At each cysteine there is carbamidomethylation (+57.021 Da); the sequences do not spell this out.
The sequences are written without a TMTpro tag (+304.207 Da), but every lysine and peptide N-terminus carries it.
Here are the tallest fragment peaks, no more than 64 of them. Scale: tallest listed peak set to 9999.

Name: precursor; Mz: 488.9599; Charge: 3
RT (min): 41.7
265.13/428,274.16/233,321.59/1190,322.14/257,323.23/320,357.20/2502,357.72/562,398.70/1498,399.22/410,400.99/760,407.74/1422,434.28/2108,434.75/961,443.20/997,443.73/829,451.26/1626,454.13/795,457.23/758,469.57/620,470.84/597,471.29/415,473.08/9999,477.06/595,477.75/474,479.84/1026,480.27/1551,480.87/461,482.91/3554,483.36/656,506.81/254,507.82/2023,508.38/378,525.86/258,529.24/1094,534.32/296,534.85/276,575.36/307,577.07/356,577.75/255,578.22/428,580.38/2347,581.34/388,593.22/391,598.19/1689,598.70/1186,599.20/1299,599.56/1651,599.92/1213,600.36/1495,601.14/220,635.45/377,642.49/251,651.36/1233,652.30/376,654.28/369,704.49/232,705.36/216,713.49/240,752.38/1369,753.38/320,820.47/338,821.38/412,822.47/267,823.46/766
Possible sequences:
  SHLATAEK	0.99
Matched intensity: 40%
Backbone bonds with an ion: 6 of 7
Observed mass: 1463.858 Da
Residues whose order the peaks leave open: S1-H2
Assignments:
* 321.59 = b3++
* 357.20 = b4++
* 398.70 = b5-H2O++
* 407.74 = b5++
* 434.28 = y1-NH3 or b6-H2O++
* 443.20 = b6++
* 451.26 = y1
* 482.91 = parent-H2O+++
* 507.82 = b7++
* 529.24 = b2
* 580.38 = y2
* 581.34 = y2 iso1
* 651.36 = y3
* 652.30 = y3 iso1
* 713.49 = b4
* 752.38 = y4
* 753.38 = y4 iso1
* 823.46 = y5

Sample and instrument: Species: Streptomyces formicae. Sample conditions: material: whole-cell biomass; medium: SFM agar; time: 5 days growth. Proteins were proteolysed with trypsin. Acquisition: CID on Orbitrap Eclipse. Expect fragment mass errors of up to 0.5 m/z.